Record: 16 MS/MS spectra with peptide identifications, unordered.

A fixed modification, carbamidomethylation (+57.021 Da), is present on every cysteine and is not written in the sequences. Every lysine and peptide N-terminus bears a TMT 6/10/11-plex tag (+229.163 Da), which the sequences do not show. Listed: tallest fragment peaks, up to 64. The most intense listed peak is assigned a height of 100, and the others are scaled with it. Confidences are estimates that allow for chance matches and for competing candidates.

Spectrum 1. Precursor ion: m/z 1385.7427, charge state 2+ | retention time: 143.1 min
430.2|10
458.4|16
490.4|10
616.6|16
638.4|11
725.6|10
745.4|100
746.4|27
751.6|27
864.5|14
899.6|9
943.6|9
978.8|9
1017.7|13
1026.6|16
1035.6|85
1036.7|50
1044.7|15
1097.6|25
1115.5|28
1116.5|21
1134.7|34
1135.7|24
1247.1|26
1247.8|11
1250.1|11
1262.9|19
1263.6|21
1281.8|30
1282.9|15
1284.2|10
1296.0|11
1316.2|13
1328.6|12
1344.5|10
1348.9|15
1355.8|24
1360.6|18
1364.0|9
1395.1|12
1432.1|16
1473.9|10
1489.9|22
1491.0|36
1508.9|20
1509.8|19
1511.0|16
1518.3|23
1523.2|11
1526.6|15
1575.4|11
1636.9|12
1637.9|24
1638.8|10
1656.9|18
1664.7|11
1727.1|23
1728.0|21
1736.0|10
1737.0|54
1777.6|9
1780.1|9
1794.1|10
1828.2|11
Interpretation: VEGTEPTTAFNLFVGNLNFNK (0.99)
Modifications: only the fixed ones; Matched intensity: 60%
Explained peaks: 430.2 (a2); 458.4 (b2); 490.4 (y2); 616.6 (b4); 745.4 (b5); 746.4 (b5 13C); 751.6 (y4); 864.5 (y5); 943.6 (b7); 978.8 (y6); 1017.7 (y7-H2O); 1026.6 (b8-H2O); 1035.6 (y7); 1036.7 (y7 13C); 1044.7 (b8); 1097.6 (b9-H2O); 1115.5 (b9); 1116.5 (b9 13C); 1134.7 (y8); 1135.7 (y8 13C); 1263.6 (y9-H2O); 1281.8 (y9); 1282.9 (y9 13C); 1395.1 (y10); 1489.9 (b12); 1508.9 (y11); 1509.8 (y11 13C); 1636.9 (b13); 1727.1 (y13); 1728.0 (y13 13C); 1736.0 (b14); 1828.2 (y14)

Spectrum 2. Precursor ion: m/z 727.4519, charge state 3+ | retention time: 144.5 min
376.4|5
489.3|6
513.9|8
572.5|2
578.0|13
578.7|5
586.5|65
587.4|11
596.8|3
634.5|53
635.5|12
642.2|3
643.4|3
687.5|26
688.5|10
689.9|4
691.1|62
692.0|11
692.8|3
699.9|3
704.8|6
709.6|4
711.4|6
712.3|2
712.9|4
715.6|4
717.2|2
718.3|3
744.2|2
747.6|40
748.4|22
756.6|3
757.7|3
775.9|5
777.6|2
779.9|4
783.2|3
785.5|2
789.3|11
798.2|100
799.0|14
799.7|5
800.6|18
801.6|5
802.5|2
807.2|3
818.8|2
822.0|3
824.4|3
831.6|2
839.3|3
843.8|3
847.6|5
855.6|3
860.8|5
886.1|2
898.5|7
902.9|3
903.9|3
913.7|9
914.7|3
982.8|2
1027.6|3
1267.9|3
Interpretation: NALQELQQIIITPIK (0.99)
Modifications: only the fixed ones; Matched intensity: 69%
Explained peaks: 376.4 (y1); 489.3 (y2); 578.0 (b8^2 or y8^2); 586.5 (y3); 587.4 (y3 13C); 634.5 (b9^2); 687.5 (y4); 688.5 (y4 13C); 691.1 (b10^2); 747.6 (b11^2); 785.5 (b5); 789.3 (b12-H2O^2); 798.2 (b12^2); 800.6 (y5); 801.6 (y5 13C); 898.5 (b6); 913.7 (y6); 914.7 (y6 13C); 1267.9 (b9)

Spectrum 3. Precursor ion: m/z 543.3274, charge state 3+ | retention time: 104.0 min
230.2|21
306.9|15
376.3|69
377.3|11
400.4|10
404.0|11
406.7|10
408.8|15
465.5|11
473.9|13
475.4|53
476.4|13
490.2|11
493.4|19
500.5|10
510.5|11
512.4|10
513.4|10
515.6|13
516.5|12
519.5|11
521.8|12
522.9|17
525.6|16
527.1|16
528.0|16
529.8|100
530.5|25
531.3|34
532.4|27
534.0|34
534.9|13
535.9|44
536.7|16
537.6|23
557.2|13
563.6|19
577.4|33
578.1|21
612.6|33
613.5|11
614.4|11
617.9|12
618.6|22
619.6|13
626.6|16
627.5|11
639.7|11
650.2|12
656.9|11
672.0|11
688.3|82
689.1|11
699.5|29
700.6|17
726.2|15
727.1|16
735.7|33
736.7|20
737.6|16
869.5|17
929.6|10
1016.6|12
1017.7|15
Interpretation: NGLGQLGFHVK (0.99)
Modifications: only the fixed ones; Matched intensity: 33%
Explained peaks: 306.9 (y3^2); 376.3 (y1); 377.3 (y1 13C); 406.7 (b6^2); 408.8 (y5^2); 465.5 (y6^2); 475.4 (y2); 476.4 (y2 13C); 529.8 (y7^2); 537.6 (parent-H2O^3); 577.4 (b9^2); 612.6 (y3); 613.5 (y3 13C); 869.5 (b7); 929.6 (y6); 1016.6 (b8)

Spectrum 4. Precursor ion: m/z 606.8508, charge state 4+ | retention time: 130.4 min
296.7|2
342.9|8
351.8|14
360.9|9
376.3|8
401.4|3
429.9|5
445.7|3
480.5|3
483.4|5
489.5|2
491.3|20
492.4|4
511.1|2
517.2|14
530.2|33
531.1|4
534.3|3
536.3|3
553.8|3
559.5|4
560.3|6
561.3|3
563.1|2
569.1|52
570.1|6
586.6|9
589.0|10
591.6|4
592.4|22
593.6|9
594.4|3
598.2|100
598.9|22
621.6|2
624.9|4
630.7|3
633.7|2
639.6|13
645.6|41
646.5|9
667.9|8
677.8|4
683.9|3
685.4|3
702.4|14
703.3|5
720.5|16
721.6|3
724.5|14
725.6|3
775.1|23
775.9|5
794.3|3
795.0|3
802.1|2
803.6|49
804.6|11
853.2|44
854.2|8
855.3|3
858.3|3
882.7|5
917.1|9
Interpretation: EKNPLMYLTGVQTDK (0.99)
Modifications: only the fixed ones; Matched intensity: 36%
Explained peaks: 360.9 (y4^2); 376.3 (y1); 491.3 (y2); 492.4 (y2 13C); 586.6 (b6^2); 592.4 (y3); 593.6 (y3 13C); 702.4 (y4-H2O); 703.3 (y4-H2O 13C); 720.5 (y4); 721.6 (y4 13C); 724.5 (b8^2); 775.1 (b9^2); 803.6 (b10^2); 853.2 (b11^2); 917.1 (b12^2)

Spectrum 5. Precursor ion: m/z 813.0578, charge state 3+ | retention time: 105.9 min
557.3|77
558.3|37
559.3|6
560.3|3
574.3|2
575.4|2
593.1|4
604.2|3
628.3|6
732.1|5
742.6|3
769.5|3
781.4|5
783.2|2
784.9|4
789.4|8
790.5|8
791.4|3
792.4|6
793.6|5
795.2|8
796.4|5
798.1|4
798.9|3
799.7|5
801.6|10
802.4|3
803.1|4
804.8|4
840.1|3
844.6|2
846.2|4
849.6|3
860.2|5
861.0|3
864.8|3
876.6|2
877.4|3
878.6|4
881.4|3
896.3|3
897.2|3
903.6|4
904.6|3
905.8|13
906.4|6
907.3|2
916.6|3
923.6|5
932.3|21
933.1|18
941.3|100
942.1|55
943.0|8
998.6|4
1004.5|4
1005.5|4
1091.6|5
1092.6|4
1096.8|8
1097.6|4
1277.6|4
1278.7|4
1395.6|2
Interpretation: GSLSSGGQTSWDSGCLAPPSTR (0.90)
Modifications: only the fixed ones; Matched intensity: 49%
Explained peaks: 557.3 (y5); 558.3 (y5 13C); 574.3 (b4); 628.3 (y6); 903.6 (b8); 905.8 (b16^2); 932.3 (y18^2 or b17-H2O^2); 941.3 (b17^2); 1004.5 (b9); 1091.6 (b10); 1277.6 (b11); 1278.7 (b11 13C)

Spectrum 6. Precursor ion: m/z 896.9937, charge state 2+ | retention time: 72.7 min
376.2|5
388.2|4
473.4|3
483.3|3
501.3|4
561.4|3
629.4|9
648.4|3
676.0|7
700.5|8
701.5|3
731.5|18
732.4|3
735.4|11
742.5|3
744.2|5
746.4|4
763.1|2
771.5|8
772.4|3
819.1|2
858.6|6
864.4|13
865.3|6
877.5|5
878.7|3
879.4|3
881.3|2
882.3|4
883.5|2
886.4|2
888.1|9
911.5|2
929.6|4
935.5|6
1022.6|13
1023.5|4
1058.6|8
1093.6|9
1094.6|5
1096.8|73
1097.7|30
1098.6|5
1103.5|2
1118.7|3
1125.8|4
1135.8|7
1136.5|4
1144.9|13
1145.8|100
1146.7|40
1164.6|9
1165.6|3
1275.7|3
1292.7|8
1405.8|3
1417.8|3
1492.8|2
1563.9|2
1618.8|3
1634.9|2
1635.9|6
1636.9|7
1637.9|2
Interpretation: ASIQAASAESSGQK (0.99)
Modifications: only the fixed ones; Matched intensity: 59%
Explained peaks: 376.2 (y1); 388.2 (b2); 473.4 (a3); 483.3 (b3-H2O); 501.3 (b3); 561.4 (y3); 629.4 (b4); 648.4 (y4); 700.5 (b5); 701.5 (b5 13C); 735.4 (y5); 771.5 (b6); 772.4 (b6 13C); 858.6 (b7); 864.4 (y6); 865.3 (y6 13C); 888.1 (parent-H2O^2); 911.5 (b8-H2O); 929.6 (b8); 935.5 (y7); 1022.6 (y8); 1023.5 (y8 13C); 1058.6 (b9); 1093.6 (y9); 1094.6 (y9 13C); 1145.8 (b10); 1146.7 (b10 13C); 1164.6 (y10); 1165.6 (y10 13C); 1275.7 (y11-NH3); 1292.7 (y11); 1405.8 (y12); 1417.8 (b13); 1492.8 (y13)

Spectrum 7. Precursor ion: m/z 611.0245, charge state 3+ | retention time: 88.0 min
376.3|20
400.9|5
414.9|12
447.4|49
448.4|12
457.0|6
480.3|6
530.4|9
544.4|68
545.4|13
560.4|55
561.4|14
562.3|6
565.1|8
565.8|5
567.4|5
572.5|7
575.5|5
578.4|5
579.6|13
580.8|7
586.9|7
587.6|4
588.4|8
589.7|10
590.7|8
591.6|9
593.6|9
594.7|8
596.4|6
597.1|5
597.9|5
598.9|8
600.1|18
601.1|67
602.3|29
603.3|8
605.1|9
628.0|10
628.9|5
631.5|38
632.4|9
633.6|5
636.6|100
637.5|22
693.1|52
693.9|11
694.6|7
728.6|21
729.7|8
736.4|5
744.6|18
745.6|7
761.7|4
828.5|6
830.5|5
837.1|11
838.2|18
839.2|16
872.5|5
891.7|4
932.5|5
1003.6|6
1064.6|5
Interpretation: RQNAEMQLAIAK (0.99)
Modifications: only the fixed ones; Matched intensity: 60%
Explained peaks: 376.3 (y1); 414.9 (b5^2); 447.4 (y2); 448.4 (y2 13C); 480.3 (b6^2); 544.4 (b7^2); 560.4 (y3); 561.4 (y3 13C); 601.1 (b8^2); 605.1 (parent-H2O^3); 631.5 (y4); 632.4 (y4 13C); 636.6 (b9^2); 693.1 (b10^2); 728.6 (b11^2); 744.6 (y5); 745.6 (y5 13C); 828.5 (b5); 872.5 (y6); 1003.6 (y7)

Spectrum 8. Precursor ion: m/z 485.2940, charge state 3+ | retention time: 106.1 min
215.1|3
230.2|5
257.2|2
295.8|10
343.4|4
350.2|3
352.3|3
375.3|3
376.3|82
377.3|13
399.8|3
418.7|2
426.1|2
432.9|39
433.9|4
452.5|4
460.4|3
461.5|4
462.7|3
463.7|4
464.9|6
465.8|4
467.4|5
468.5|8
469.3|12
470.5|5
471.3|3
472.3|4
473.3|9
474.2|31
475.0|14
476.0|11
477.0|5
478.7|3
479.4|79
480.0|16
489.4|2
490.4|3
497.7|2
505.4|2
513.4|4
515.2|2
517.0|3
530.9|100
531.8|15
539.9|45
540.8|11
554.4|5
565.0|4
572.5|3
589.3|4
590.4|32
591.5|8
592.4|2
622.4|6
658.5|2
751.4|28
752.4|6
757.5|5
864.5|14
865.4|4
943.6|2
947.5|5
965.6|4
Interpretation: YTQELTLK (0.99)
Modifications: only the fixed ones; Matched intensity: 69%
Explained peaks: 295.8 (y3^2); 352.3 (y4^2); 376.3 (y1); 377.3 (y1 13C); 432.9 (b5^2); 474.2 (b6-H2O^2); 479.4 (parent-H2O^3); 489.4 (y2); 530.9 (b7-H2O^2); 539.9 (b7^2); 590.4 (y3); 591.5 (y3 13C); 622.4 (b3); 751.4 (b4); 752.4 (b4 13C); 864.5 (b5); 865.4 (b5 13C); 947.5 (b6-H2O); 965.6 (b6)

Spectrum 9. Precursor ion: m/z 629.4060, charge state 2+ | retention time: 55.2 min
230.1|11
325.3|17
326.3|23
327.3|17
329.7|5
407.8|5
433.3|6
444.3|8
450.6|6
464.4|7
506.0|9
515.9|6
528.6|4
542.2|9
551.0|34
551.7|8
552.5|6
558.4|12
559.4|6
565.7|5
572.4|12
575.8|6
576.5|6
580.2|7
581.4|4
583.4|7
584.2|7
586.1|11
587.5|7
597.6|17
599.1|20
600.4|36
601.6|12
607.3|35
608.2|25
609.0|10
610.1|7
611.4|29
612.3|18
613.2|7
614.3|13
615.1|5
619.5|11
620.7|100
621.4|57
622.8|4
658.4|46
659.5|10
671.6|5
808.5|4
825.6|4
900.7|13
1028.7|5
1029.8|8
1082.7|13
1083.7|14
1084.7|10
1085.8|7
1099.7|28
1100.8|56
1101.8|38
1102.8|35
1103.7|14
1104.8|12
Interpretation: TLRPQGK (0.85)
Modifications: only the fixed ones; Matched intensity: 26%
Explained peaks: 329.7 (y4^2); 407.8 (y5^2); 433.3 (y2); 444.3 (b2); 464.4 (y6^2); 572.4 (a3); 583.4 (b3-NH3); 600.4 (b3); 601.6 (b3 13C); 620.7 (parent-H2O^2); 658.4 (y4); 659.5 (y4 13C); 808.5 (b5-NH3); 825.6 (b5)

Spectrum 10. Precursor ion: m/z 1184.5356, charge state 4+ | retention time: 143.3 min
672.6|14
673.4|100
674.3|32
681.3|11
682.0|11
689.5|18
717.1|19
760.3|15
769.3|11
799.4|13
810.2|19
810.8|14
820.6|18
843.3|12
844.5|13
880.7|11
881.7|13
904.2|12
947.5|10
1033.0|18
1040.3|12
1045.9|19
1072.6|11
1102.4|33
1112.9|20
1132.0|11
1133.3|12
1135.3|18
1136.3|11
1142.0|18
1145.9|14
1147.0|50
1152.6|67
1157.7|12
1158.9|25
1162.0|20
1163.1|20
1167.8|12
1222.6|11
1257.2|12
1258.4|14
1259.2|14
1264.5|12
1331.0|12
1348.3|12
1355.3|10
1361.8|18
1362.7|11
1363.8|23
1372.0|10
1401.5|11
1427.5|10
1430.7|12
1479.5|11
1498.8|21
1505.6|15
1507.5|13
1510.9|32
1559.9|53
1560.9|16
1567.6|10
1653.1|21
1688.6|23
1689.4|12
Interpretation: TASLELGEDDDEQEDDDIEYFCQAVGEAPSEDLFPEAK (0.90)
Modifications: only the fixed ones; Matched intensity: 21%
Explained peaks: 673.4 (y4); 674.3 (y4 13C); 717.1 (y11^2); 810.2 (y13^2); 820.6 (y5); 844.5 (b6); 1112.9 (y18^2); 1361.8 (y10); 1362.7 (y10 13C)

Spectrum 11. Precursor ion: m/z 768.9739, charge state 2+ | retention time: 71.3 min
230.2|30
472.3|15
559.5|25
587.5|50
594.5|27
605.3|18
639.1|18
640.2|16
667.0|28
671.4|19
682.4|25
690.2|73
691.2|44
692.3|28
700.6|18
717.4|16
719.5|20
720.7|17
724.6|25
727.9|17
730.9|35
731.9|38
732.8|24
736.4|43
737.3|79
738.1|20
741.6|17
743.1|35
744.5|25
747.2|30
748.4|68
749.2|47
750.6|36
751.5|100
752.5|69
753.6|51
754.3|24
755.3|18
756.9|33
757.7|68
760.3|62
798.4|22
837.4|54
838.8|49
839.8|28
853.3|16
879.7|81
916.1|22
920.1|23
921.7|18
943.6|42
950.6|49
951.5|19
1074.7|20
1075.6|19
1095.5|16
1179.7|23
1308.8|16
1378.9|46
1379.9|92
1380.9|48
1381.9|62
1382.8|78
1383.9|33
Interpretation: KINEMSK (0.90)
Modifications: only the fixed ones; Matched intensity: 17%
Explained peaks: 559.5 (a1); 587.5 (b1); 594.5 (y3); 682.4 (b2-H2O); 700.6 (b2); 760.3 (parent-H2O^2); 837.4 (y5); 943.6 (b4); 950.6 (y6); 951.5 (y6 13C); 1074.7 (b5)

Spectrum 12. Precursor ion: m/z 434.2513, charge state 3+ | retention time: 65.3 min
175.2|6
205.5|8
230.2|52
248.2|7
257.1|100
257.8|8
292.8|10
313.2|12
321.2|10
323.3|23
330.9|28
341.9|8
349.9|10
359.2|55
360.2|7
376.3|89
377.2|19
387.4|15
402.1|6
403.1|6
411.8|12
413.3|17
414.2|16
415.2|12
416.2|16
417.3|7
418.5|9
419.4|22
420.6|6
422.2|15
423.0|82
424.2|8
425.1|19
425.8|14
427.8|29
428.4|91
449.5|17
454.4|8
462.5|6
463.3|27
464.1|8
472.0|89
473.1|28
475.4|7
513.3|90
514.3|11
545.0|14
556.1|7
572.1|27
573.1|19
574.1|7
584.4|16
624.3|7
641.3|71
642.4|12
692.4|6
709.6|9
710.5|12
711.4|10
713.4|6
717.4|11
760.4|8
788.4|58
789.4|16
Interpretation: EPQGFHK (0.99)
Modifications: only the fixed ones; Matched intensity: 58%
Explained peaks: 257.1 (y2^2); 321.2 (b4^2); 330.9 (y3^2); 359.2 (b1 or y4^2); 376.3 (y1); 377.2 (y1 13C); 423.0 (y5^2); 428.4 (parent-H2O^3); 454.4 (b6-H2O^2); 472.0 (y6^2); 513.3 (y2); 514.3 (y2 13C); 584.4 (b3); 624.3 (b4-NH3); 641.3 (b4); 717.4 (y4); 788.4 (b5); 789.4 (b5 13C)

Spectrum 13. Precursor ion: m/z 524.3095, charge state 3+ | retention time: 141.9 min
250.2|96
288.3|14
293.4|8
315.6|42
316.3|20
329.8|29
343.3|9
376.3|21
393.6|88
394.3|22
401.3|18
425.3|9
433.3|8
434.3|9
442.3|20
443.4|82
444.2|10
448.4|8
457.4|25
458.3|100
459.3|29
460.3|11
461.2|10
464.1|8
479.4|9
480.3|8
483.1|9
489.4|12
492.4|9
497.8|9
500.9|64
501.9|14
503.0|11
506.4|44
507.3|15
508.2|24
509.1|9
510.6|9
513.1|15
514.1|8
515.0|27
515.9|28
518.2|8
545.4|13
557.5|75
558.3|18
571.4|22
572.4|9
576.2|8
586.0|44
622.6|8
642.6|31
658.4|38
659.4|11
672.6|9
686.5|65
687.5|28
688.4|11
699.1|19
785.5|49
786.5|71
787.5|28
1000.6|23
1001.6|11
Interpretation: EWIQVDLGLLR (0.99)
Modifications: only the fixed ones; Matched intensity: 60%
Explained peaks: 288.3 (y2); 393.6 (y7^2); 401.3 (y3); 434.3 (b5-H2O^2); 443.4 (b5^2); 448.4 (y8-H2O^2); 457.4 (y8^2); 458.3 (y4); 459.3 (y4 13C); 500.9 (b6^2); 545.4 (b2); 557.5 (b7^2); 571.4 (y5); 572.4 (y5 13C); 586.0 (b8^2); 642.6 (b9^2); 658.4 (b3); 659.4 (b3 13C); 686.5 (y6); 687.5 (y6 13C); 699.1 (b10^2); 785.5 (y7); 786.5 (b4); 787.5 (b4 13C); 1000.6 (b6); 1001.6 (b6 13C)

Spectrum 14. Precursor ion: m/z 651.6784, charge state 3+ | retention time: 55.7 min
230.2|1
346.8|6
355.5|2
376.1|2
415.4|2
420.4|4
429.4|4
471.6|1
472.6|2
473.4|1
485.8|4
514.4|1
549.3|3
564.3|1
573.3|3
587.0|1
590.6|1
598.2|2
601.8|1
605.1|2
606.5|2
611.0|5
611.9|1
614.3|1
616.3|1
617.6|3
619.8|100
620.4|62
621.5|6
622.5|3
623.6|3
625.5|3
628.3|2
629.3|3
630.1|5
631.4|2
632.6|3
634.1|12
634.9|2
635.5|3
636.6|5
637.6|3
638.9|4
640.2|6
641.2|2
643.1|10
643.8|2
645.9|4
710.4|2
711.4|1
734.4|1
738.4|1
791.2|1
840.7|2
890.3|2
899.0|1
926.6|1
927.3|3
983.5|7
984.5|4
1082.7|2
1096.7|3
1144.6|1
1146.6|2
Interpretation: QQHSFIGSTNNHVVR (0.90)
Modifications: only the fixed ones; Matched intensity: 9%
Explained peaks: 420.4 (y7^2); 429.4 (b5^2); 485.8 (b6^2); 645.9 (parent-H2O^3); 890.3 (b14^2); 983.5 (y9); 984.5 (y9 13C); 1096.7 (y10)

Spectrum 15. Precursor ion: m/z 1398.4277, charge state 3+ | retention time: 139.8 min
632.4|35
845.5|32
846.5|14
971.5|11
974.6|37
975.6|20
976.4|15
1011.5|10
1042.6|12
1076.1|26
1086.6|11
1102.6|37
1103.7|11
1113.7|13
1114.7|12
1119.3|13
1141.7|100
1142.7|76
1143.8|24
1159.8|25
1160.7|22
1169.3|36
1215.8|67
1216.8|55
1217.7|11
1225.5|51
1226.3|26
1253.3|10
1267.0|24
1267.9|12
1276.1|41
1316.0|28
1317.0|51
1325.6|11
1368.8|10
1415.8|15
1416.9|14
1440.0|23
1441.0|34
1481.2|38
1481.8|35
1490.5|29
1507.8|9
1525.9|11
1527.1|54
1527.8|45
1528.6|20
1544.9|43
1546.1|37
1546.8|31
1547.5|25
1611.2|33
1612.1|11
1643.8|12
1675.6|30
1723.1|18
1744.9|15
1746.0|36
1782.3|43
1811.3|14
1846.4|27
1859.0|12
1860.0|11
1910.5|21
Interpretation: VVEREEAVPEASPVTQAGASVITVETVIQENVGAQK (0.90)
Modifications: only the fixed ones; Matched intensity: 51%
Explained peaks: 632.4 (y4); 845.5 (y6); 846.5 (y6 13C); 971.5 (b6); 974.6 (y7); 975.6 (y7 13C); 1011.5 (b17^2); 1042.6 (b7); 1086.6 (y19^2); 1102.6 (y8); 1103.7 (y8 13C); 1119.3 (b20^2); 1141.7 (b8); 1142.7 (b8 13C); 1159.8 (b21-H2O^2); 1215.8 (y9); 1216.8 (y9 13C); 1225.5 (b22^2); 1276.1 (b23^2); 1325.6 (b24^2 or y24-H2O^2); 1415.8 (y11); 1416.9 (y11 13C); 1507.8 (b12-H2O); 1525.9 (b12); 1527.1 (y28^2); 1544.9 (y12); 1546.8 (b28^2); 1643.8 (y13); 1723.1 (b31-H2O^2); 1744.9 (y14)

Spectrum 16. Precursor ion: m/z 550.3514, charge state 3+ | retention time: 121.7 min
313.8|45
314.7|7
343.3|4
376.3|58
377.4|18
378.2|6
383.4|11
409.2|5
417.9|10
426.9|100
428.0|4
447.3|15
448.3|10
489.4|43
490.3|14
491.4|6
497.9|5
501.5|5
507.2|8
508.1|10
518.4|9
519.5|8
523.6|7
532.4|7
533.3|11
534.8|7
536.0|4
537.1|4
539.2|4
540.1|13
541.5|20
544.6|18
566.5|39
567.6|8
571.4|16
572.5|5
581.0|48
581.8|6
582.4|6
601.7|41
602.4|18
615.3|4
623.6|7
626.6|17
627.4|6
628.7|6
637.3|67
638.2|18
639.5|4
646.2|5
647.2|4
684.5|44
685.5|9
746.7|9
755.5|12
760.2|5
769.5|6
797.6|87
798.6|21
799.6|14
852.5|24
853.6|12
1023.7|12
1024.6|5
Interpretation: IVEILPEHLK (0.99)
Modifications: only the fixed ones; Matched intensity: 65%
Explained peaks: 313.8 (y3^2); 343.3 (b1); 376.3 (y1); 377.4 (y1 13C); 417.9 (y5-H2O^2); 426.9 (y5^2); 489.4 (y2); 490.3 (y2 13C); 540.1 (y7^2); 544.6 (parent-H2O^3); 571.4 (b3); 572.5 (b3 13C); 581.0 (b8^2); 626.6 (y3); 627.4 (y3 13C); 637.3 (b9^2); 684.5 (b4); 685.5 (b4 13C); 755.5 (y4); 797.6 (b5); 798.6 (b5 13C); 852.5 (y5); 853.6 (y5 13C); 1023.7 (b7); 1024.6 (b7 13C)

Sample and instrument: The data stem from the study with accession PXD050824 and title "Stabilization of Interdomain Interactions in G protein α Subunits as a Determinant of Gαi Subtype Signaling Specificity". Source organism: Homo sapiens. On-bead tryptic digestion of proximity-labeled proteins, TMT 11-plex labeling, high-pH reversed-phase fractionation into eight fractions; nanoLC C18 50 cm, Orbitrap Fusion with multinotch SPS-MS3 quantitation. The digest was prepared with trypsin. Fragmentation: CID; instrument: Orbitrap Fusion. Fragment tolerance: 0.5 m/z.